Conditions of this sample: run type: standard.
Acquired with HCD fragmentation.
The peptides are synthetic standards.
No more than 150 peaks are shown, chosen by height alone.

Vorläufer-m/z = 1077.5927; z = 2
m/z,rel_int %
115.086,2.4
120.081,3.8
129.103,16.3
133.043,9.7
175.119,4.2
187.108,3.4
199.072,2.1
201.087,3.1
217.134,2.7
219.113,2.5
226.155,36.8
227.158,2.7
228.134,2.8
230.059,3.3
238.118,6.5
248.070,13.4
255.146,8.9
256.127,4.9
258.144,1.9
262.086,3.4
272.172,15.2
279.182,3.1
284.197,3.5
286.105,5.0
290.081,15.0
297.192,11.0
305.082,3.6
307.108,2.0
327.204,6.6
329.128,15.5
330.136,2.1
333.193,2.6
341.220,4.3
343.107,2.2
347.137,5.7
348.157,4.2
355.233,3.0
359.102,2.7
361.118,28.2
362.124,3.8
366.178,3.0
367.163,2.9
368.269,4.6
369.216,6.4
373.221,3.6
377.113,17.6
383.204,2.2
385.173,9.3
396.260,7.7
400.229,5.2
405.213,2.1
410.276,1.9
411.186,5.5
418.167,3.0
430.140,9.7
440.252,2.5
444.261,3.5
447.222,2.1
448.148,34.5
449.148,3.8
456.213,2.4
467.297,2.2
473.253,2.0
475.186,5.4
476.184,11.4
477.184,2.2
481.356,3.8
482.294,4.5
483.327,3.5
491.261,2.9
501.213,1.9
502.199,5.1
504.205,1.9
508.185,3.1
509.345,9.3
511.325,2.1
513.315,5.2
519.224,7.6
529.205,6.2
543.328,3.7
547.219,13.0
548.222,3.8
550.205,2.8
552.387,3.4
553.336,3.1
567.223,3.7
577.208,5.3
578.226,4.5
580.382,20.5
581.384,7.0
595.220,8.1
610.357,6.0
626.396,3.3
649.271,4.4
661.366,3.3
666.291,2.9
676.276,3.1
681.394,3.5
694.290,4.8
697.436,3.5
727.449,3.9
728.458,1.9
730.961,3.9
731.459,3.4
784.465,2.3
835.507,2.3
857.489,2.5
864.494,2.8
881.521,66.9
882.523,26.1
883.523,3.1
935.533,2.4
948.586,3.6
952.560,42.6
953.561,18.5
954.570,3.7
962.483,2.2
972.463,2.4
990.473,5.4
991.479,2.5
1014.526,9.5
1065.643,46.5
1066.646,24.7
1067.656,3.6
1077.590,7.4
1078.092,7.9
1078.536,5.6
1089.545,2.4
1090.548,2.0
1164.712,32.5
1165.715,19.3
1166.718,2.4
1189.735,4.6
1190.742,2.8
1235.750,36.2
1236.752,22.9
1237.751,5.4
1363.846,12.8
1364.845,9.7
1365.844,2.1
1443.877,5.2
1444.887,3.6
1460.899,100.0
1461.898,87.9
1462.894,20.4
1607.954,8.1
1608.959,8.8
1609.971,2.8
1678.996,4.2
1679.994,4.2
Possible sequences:
- VSC[+57.0215]EAFPKAVLAPSAILQPR | 0.99
PTMs: carbamidomethylation on C3 | Calculated monoisotopic mass: 2153.1667 Da | Intensity explained: 82% | Bond coverage: 18 of 19 | Neutral mass: 2153.171 Da
Peak identities: 120.08 is F immonium | 133.04 is C(cam) immonium | 175.12 is y1+ | 187.11 is b2+ | 201.09 is int. EA | 219.11 is int. AF | 226.16 is int. PK | 227.16 is int. PK isotope | 230.06 is int. SC[+57.0215]-H2O | 238.12 is int. APS-H2O | 248.07 is int. SC[+57.0215] | 255.15 is y2-NH3+ | 256.13 is int. APS | 262.09 is int. C[+57.0215]E-CO | 272.17 is y2+ | 284.20 is int. AVL | 290.08 is int. C[+57.0215]E | 297.19 is int. PKA | 329.13 is b3-H2O+ | 343.11 is int. C[+57.0215]EA-H2O | 347.14 is b3+ | 348.16 is int. EAF | 355.23 is int. ILQ | 359.10 is int. SC[+57.0215]E-H2O | 361.12 is int. C[+57.0215]EA | 362.12 is int. C[+57.0215]EA isotope | 369.22 is int. LAPS | 373.22 is int. FPK | 377.11 is int. SC[+57.0215]E | 383.20 is y3-NH3+ | 396.26 is int. PKAV | 400.23 is y3+ | 444.26 is int. AFPK | 448.15 is int. SC[+57.0215]EA | 449.15 is int. SC[+57.0215]EA isotope | 476.18 is b4+ | 477.18 is b4+ isotope | 508.19 is int. C[+57.0215]EAF | 509.35 is int. PKAVL | 513.32 is y4+ | 519.22 is a5+ | 529.21 is b5-H2O+ | 547.22 is b5+ | 548.22 is b5+ isotope | 580.38 is int. PKAVLA | 581.38 is int. PKAVLA isotope | 610.36 is int. PSAILQ | 626.40 is y5+ | 666.29 is a6+ | 676.28 is b6-H2O+ | 694.29 is b6+ | 697.44 is y6+ | 784.47 is y7+ | 864.49 is y8-NH3+ | 881.52 is y8+ | 882.52 is y8+ isotope | 883.52 is y8+ 2nd isotope | 935.53 is y9-NH3+ | 952.56 is y9+ | 953.56 is y9+ isotope | 954.57 is y9+ 2nd isotope | 962.48 is a9+ | 972.46 is b9-H2O+ | 990.47 is b9+ | 991.48 is b9+ isotope | 1065.64 is y10+ | 1066.65 is y10+ isotope | 1067.66 is y10+ 2nd isotope | 1077.59 is parent++ | 1078.09 is parent++ isotope | 1089.55 is b10+ | 1090.55 is b10+ isotope | 1164.71 is y11+ | 1165.72 is y11+ isotope | 1166.72 is y11+ 2nd isotope | 1235.75 is y12+ | 1236.75 is y12+ isotope | 1237.75 is y12+ 2nd isotope | 1363.85 is y13+ | 1364.85 is y13+ isotope | 1365.84 is y13+ 2nd isotope | 1443.88 is y14-NH3+ | 1444.89 is y14-NH3+ isotope | 1460.90 is y14+ | 1461.90 is y14+ isotope | 1462.89 is y14+ 2nd isotope | 1607.95 is y15+ | 1608.96 is y15+ isotope | 1609.97 is y15+ 2nd isotope | 1679.00 is y16+ | 1679.99 is y16+ isotope